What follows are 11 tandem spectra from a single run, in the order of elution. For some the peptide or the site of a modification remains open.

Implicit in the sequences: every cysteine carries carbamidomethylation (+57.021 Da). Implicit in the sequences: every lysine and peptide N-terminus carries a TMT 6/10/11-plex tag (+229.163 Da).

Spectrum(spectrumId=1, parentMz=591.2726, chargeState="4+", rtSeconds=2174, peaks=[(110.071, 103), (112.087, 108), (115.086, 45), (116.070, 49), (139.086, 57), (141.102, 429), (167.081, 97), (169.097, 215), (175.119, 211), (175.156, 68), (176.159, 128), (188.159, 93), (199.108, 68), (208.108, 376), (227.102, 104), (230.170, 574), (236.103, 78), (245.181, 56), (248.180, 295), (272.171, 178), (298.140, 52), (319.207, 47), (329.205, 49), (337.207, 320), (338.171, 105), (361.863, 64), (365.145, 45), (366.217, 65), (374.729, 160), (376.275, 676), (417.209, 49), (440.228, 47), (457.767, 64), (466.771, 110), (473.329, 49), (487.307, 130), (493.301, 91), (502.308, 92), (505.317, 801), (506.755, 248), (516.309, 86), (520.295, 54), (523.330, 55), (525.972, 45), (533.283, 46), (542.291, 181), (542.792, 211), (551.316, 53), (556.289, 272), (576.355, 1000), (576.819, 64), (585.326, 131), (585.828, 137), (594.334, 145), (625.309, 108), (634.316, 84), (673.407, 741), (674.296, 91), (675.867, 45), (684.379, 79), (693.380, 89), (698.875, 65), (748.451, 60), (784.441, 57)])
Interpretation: HRRS[Phospho]PS[Phospho]VSS[Phospho]PEPAEK (prob. 0.65) / HRRS[Phospho]PS[Phospho]VS[Phospho]SPEPAEK (prob. 0.20) / HRRS[Phospho]PSVS[Phospho]S[Phospho]PEPAEK (prob. 0.15)
Assigned peaks (top candidate): y1 (376.275) | y2 (505.317) | y3 (576.355) | y4 (673.407) | y4++ (337.207) | b2 (523.330) | y2-H2O (487.307) | y5-H2O (784.441) | b4-H3PO4 (748.451) | b4-H3PO4++ (374.729) | b6-H3PO4++ (506.755) | b7-H3PO4++ (556.289) | internal-PA-CO (141.102) | internal-PA (169.097) | internal-PE-CO (199.108) | internal-PE (227.102) | internal-EPA (298.140) | imm H (110.071) | imm R-NH3 (112.087) | whole tag (230.170)

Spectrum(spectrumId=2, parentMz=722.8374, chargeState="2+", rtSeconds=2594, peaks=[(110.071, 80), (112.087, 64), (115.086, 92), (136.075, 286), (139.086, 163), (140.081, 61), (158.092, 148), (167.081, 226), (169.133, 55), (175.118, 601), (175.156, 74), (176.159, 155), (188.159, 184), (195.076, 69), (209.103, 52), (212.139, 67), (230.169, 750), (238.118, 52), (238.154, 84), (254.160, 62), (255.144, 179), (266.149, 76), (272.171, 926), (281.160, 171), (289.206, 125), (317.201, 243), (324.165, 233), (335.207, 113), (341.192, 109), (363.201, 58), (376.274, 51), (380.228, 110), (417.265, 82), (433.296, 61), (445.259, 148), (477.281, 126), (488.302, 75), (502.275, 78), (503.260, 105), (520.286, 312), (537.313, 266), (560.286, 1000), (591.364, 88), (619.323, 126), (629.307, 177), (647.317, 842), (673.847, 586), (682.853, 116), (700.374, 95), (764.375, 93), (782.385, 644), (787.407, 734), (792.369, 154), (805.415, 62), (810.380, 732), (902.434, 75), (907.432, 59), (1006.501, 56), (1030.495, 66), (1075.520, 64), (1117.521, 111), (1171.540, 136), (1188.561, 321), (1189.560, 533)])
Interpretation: SQDSYPVS[Phospho]PR (prob. 0.99)
Assigned peaks: y1 (175.118) | y2 (272.171) | b1 (317.201) | b2 (445.259) | b3 (560.286) | b4 (647.317) | b5 (810.380) | b6 (907.432) | b7 (1006.501) | y1-NH3 (158.092) | y2-H2O (254.160) | y2-NH3 (255.144) | y3-H3PO4 (341.192) | y5-H3PO4 (537.313) | y6-H3PO4 (700.374) | y7-H3PO4 (787.407) | y8-H3PO4 (902.434) | y9-H3PO4 (1030.495) | b4-H2O (629.307) | b5-H2O (792.369) | b8-H3PO4 (1075.520) | a1 (289.206) | a2 (417.265) | a4 (619.323) | a5 (782.385) | prec-H3PO4++ (673.847) | imm R-NH3 (112.087) | imm Y (136.075) | whole tag (230.169)

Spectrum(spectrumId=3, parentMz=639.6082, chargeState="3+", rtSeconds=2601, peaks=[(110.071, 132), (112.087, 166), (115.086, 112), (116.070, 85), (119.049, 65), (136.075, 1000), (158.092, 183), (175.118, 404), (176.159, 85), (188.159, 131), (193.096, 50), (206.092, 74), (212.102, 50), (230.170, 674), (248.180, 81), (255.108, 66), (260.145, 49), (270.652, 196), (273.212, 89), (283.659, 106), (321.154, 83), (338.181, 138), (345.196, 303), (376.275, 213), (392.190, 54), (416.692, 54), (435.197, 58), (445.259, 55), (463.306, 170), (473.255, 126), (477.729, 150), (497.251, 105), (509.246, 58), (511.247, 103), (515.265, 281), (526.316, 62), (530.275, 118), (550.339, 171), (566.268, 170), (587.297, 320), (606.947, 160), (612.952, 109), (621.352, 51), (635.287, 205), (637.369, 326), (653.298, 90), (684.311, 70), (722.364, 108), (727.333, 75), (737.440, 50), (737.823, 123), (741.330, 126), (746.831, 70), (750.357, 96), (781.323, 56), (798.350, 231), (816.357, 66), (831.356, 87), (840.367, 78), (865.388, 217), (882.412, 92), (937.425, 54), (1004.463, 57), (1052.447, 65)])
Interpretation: N[Deamidated]QGGY[Phospho]DRYSGGNYR (prob. 0.85)
Assigned peaks: y1 (175.118) | y2 (338.181) | y4 (509.246) | y5 (566.268) | y6 (653.298) | y7 (816.357) | b1 (345.196) | b2 (473.255) | b3 (530.275) | b4 (587.297) | y1-NH3 (158.092) | y2-NH3 (321.154) | y3-NH3 (435.197) | y6-H2O (635.287) | y7-H2O (798.350) | y8-H2O++ (477.729) | a2 (445.259) | prec-H3PO4+++ (606.947) | imm R-NH3 (112.087) | imm Y (136.075) | whole tag (230.170)

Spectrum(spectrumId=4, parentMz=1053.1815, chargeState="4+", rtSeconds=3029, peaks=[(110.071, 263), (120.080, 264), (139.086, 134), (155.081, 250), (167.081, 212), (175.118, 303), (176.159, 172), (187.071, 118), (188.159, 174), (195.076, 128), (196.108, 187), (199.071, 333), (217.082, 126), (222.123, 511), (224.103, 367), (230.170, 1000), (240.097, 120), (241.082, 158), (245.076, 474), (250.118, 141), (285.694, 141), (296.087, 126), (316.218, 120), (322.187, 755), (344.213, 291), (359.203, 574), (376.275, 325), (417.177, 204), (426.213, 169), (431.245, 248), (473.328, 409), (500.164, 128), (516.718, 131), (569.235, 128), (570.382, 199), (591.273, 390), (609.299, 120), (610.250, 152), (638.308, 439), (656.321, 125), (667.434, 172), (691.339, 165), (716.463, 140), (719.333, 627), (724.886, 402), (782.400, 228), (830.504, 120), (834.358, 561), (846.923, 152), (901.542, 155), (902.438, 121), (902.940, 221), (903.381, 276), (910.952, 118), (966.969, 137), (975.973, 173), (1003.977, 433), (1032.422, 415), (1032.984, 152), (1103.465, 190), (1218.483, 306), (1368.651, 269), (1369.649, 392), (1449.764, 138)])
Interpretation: NSCQDS[Phospho]EADEETS[Phospho]PGFDEQEDGSSSQTANKPSR with an M+2 precursor (prob. 0.80) / NSCQDS[Phospho]EADEET[Phospho]SPGFDEQEDGSSSQTANKPSR with an M+2 precursor (prob. 0.20)
Assigned peaks (top candidate): y1 (175.118) | y3 (359.203) | y4 (716.463) | y5 (830.504) | y6 (901.542) | y12++ (724.886) | y13++ (782.400) | y14++ (846.923) | y15++ (910.952) | y17++ (1032.984) | b1 (344.213) | b2 (431.245) | b3 (591.273) | b4 (719.333) | b5 (834.358) | y15-NH3++ (902.438) | b6-H3PO4 (903.381) | b7-H3PO4 (1032.422) | b8-H3PO4 (1103.465) | b9-H3PO4 (1218.483) | a1 (316.218) | a4 (691.339) | internal-PGFD (417.177) | imm F (120.080) | whole tag (230.170) | y15-NH3++ iso1 (902.940)

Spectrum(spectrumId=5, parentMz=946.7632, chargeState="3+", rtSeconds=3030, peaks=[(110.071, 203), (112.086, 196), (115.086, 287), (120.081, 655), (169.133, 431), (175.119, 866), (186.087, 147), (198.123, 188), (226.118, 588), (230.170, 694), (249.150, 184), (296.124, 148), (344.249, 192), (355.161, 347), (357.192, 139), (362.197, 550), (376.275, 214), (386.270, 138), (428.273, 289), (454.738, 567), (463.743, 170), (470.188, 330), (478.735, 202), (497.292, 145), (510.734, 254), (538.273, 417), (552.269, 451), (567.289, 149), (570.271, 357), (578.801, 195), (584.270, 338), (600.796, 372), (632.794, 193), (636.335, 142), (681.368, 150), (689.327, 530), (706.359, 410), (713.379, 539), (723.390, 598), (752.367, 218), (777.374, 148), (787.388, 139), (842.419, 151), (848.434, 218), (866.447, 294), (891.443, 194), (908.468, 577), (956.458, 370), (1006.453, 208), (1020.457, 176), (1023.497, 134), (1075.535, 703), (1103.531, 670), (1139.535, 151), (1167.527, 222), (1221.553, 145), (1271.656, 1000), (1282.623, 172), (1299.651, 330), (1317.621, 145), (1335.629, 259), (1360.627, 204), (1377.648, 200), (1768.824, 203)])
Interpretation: RM[Oxidation]EDEGGFPVPQEN[Deamidated]GQPES[Phospho]PRR (prob. 0.90)
Assigned peaks: y1 (175.119) | y3 (428.273) | y8 (1006.453) | b1 (386.270) | b4 (777.374) | b7 (1020.457) | b7++ (510.734) | b8 (1167.527) | b8++ (584.270) | b9++ (632.794) | y4-H3PO4 (497.292) | y4-H3PO4++ (249.150) | y6-H3PO4 (723.390) | y6-H3PO4++ (362.197) | y8-H3PO4 (908.468) | y8-H3PO4++ (454.738) | y9-H3PO4 (1023.497) | y12-H3PO4 (1377.648) | y12-H3PO4++ (689.327) | y14-H3PO4++ (787.388) | b4-CH4SO (713.379) | b5-CH4SO (842.419) | b7-CH4SO (956.458) | b8-CH4SO (1103.531) | b10-CH4SO (1299.651) | b14-CH4SO (1768.824) | a8 (1139.535) | internal-PQE (355.161) | internal-PQEN[Deamidated] (470.188) | imm R-NH3 (112.086) | imm F (120.081) | whole tag (230.170)

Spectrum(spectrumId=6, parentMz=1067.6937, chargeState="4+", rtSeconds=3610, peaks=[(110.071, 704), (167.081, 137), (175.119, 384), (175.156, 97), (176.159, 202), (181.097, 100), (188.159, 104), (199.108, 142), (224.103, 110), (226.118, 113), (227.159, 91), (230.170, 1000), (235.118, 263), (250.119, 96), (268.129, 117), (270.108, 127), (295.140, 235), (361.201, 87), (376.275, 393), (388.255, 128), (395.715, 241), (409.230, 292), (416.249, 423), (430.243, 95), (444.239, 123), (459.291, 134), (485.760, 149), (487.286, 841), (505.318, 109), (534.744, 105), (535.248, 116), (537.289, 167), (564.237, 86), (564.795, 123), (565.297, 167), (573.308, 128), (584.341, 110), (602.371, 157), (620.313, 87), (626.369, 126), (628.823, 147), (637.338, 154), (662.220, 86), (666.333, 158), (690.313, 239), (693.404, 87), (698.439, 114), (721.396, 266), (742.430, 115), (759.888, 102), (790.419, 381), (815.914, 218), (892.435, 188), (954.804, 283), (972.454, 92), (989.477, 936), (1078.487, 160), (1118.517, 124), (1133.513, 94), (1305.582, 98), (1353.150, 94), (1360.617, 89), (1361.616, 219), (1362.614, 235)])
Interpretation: WAPHS[Phospho]PT[Phospho]ASQPQS[Phospho]PGDPTSLEEHGGEEPPEEQPHR (prob. 0.15) / WAPHS[Phospho]PT[Phospho]AS[Phospho]QPQSPGDPTSLEEHGGEEPPEEQPHR (prob. 0.10) / WAPHS[Phospho]PTASQPQS[Phospho]PGDPTS[Phospho]LEEHGGEEPPEEQPHR (prob. 0.10) / WAPHS[Phospho]PTASQPQS[Phospho]PGDPT[Phospho]SLEEHGGEEPPEEQPHR (prob. 0.10)
Assigned peaks (top candidate): y1 (175.119) | y3 (409.230) | y4 (537.289) | y5 (666.333) | y7 (892.435) | y8 (989.477) | y9 (1118.517) | y12 (1361.616) | b1 (416.249) | b2 (487.286) | b3 (584.341) | b4 (721.396) | b4++ (361.201) | y8-NH3 (972.454) | b5-H3PO4 (790.419) | b5-H3PO4++ (395.715) | b6-H3PO4++ (444.239) | b7-H3PO4++ (534.744) | a1 (388.255) | a2 (459.291) | a4 (693.404) | internal-PT-H2O (181.097) | internal-PT (199.108) | internal-QP (226.118) | internal-PH (235.118) | internal-PGD (270.108) | internal-PQS[Phospho]PGD (662.220) | imm H (110.071) | whole tag (230.170) | b7-H3PO4++ iso1 (535.248) | y12 iso1 (1362.614)

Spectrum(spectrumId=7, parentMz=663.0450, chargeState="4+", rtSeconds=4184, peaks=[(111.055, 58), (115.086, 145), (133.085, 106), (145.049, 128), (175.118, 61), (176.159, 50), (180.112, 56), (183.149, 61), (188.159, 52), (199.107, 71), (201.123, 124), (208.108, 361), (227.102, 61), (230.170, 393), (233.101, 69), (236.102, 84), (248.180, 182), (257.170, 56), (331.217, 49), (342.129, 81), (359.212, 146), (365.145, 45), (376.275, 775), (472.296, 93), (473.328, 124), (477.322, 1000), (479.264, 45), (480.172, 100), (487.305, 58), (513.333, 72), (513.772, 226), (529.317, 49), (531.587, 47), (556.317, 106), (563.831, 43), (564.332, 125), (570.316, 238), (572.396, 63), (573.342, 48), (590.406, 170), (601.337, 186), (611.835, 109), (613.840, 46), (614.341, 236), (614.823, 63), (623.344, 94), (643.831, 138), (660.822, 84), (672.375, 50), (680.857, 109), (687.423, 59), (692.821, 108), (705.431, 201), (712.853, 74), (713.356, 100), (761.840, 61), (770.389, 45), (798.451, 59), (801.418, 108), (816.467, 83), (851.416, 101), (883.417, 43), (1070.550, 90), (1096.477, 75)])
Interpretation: ELEAERS[Phospho]LM[Oxidation]S[Phospho]S[Phospho]PEDLTK (prob. 0.99)
Assigned peaks: y1 (376.275) | y2 (477.322) | y3 (590.406) | y4 (705.431) | b1 (359.212) | b2 (472.296) | b3 (601.337) | b4 (672.375) | b5 (801.418) | b6++ (479.264) | b9++ (692.821) | y3-H2O (572.396) | y4-H2O (687.423) | y5-H2O (816.467) | b7-H3PO4++ (513.772) | b8-H3PO4++ (570.316) | b9-H3PO4++ (643.831) | a1 (331.217) | a3 (573.342) | internal-PE-CO (199.107) | internal-PE (227.102) | internal-PED (342.129) | whole tag (230.170)

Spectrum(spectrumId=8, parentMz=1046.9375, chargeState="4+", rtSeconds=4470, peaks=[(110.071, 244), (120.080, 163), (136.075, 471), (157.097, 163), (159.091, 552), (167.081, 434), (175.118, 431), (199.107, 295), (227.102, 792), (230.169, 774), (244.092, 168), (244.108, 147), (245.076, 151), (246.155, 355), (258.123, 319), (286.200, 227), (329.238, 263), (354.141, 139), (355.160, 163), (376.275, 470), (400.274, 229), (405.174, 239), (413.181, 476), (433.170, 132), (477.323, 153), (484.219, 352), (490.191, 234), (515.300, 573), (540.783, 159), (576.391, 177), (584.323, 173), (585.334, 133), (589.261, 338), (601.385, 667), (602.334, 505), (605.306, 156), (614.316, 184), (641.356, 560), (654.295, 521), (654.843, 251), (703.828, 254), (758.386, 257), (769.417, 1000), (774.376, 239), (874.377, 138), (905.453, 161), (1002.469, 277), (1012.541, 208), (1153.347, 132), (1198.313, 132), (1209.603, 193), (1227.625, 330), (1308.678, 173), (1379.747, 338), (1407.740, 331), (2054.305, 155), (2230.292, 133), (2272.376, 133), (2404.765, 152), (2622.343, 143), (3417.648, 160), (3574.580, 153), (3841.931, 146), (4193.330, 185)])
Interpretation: VADSSS[Phospho]FDEDSSDALS[Phospho]PEQPAS[Phospho]HESQGSVPSPLEAR (prob. 0.10) / VADSS[Phospho]SFDEDSSDALS[Phospho]PEQPAS[Phospho]HESQGSVPSPLEAR (prob. 0.10) / VADSSS[Phospho]FDEDS[Phospho]SDALS[Phospho]PEQPASHESQGSVPSPLEAR (prob. 0.10) / VADSSS[Phospho]FDEDSS[Phospho]DALS[Phospho]PEQPASHESQGSVPSPLEAR (prob. 0.10)
Assigned peaks (top candidate): y1 (175.118) | y2 (246.155) | y5 (585.334) | y7 (769.417) | y10 (1012.541) | y12 (1227.625) | y12++ (614.316) | b1 (329.238) | b2 (400.274) | b3 (515.300) | b4 (602.334) | y12-H2O (1209.603) | y12-H2O++ (605.306) | b4-H2O (584.323) | b6-H3PO4 (758.386) | b7-H3PO4 (905.453) | internal-HES (354.141) | internal-PEQ (355.160) | imm H (110.071) | imm F (120.080) | whole tag (230.169)

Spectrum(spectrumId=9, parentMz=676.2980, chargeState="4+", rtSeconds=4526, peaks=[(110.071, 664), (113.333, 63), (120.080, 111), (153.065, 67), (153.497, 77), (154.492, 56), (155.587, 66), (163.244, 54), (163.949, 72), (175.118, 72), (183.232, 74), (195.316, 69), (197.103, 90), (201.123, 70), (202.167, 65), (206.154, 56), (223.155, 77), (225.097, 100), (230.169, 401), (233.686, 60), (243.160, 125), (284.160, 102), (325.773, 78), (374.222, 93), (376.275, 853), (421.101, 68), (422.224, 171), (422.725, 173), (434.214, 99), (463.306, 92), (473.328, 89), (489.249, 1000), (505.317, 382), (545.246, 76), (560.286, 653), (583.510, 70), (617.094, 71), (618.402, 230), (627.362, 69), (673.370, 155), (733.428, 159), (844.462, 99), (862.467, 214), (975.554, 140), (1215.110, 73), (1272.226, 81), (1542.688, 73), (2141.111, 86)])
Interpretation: GSDALS[Phospho]ETS[Phospho]S[Phospho]VSHIEDLEK (prob. 0.15) / GSDALS[Phospho]ETS[Phospho]SVS[Phospho]HIEDLEK (prob. 0.10) / GSDALS[Phospho]ET[Phospho]SS[Phospho]VSHIEDLEK (prob. 0.10) / GSDALS[Phospho]ETSS[Phospho]VS[Phospho]HIEDLEK (prob. 0.10)
Assigned peaks (top candidate): y1 (376.275) | y2 (505.317) | y3 (618.402) | y4 (733.428) | y5 (862.467) | y6 (975.554) | b2 (374.222) | b3 (489.249) | b4 (560.286) | b5 (673.370) | y5-H2O (844.462) | internal-SH-CO (197.103) | internal-SH (225.097) | imm H (110.071) | whole tag (230.169)

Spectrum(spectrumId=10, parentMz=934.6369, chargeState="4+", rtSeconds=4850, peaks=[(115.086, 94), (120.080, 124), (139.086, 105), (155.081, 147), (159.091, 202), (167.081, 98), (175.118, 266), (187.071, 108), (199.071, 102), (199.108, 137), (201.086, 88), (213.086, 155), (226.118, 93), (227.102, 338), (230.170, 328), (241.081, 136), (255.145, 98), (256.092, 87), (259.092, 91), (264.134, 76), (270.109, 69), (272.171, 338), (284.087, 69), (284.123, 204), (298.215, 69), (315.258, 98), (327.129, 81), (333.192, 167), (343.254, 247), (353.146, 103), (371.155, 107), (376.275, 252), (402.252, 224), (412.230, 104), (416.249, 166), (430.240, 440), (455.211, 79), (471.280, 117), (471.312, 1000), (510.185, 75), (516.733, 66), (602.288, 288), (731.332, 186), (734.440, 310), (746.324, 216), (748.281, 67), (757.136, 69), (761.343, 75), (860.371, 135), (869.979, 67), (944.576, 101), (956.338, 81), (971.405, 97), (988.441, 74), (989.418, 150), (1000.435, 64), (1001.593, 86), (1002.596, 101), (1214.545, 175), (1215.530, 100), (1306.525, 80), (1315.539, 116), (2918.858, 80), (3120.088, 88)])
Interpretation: LQPPS[Phospho]PLGPEGS[Phospho]VEESEAEAS[Phospho]GEEEEGDGTPR (prob. 0.35) / LQPPS[Phospho]PLGPEGSVEES[Phospho]EAEAS[Phospho]GEEEEGDGTPR (prob. 0.35) / LQPPS[Phospho]PLGPEGS[Phospho]VEES[Phospho]EAEASGEEEEGDGTPR (prob. 0.15)
Assigned peaks (top candidate): y1 (175.118) | y2 (272.171) | y4 (430.240) | y6 (602.288) | y7 (731.332) | y8 (860.371) | y9 (989.418) | b1 (343.254) | b2 (471.312) | y2-NH3 (255.145) | y4-H2O (412.230) | y5-H2O++ (264.134) | y9-H2O (971.405) | y13-H3PO4 (1315.539) | b5-H3PO4 (734.440) | b7-H3PO4 (944.576) | b8-H3PO4 (1001.593) | a1 (315.258) | internal-GP (155.081) | internal-EG (187.071) | internal-TP (199.108) | internal-EA (201.086) | internal-QP (226.118) | internal-PE (227.102) | internal-EE-H2O (241.081) | internal-EE (259.092) | internal-GPE (284.123) | internal-DGTP (371.155) | whole tag (230.170) | b8-H3PO4 iso1 (1002.596)

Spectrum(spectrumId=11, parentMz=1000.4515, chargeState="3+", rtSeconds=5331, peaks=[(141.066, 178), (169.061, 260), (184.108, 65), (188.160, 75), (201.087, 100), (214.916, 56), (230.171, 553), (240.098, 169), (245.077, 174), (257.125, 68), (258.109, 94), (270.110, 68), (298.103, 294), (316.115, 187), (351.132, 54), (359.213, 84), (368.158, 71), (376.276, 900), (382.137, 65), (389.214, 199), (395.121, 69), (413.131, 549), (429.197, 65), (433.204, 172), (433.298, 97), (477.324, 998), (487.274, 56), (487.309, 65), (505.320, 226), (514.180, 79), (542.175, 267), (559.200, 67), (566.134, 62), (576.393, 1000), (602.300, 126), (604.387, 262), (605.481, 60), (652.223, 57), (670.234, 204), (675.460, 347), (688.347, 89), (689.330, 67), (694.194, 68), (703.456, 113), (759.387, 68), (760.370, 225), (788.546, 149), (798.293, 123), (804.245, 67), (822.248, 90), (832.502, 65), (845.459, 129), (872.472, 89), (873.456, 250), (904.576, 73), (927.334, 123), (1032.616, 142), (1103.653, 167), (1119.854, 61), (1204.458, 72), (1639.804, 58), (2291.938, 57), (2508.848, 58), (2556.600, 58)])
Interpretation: EQN[Deamidated]SALPT[Phospho]S[Phospho]SQDEELM[Oxidation]EVVEK with an M+1 precursor (prob. 0.85)
Assigned peaks: y1 (376.276) | y2 (505.320) | y3 (604.387) | y4 (703.456) | y5 (832.502) | b1 (359.213) | b2 (487.274) | b3 (602.300) | b4 (689.330) | b5 (760.370) | b6 (873.456) | y2-H2O (487.309) | a6 (845.459) | whole tag (230.171)

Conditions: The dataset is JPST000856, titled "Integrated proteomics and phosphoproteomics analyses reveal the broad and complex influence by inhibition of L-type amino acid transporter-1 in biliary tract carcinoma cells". The biological source of the sample is Homo sapiens. Sample details: strain: KKU-100; material: biliary tract cancer cells; extract: IMAC phosphopeptide enrichment. Protease: trypsin. These spectra were measured on Q Exactive.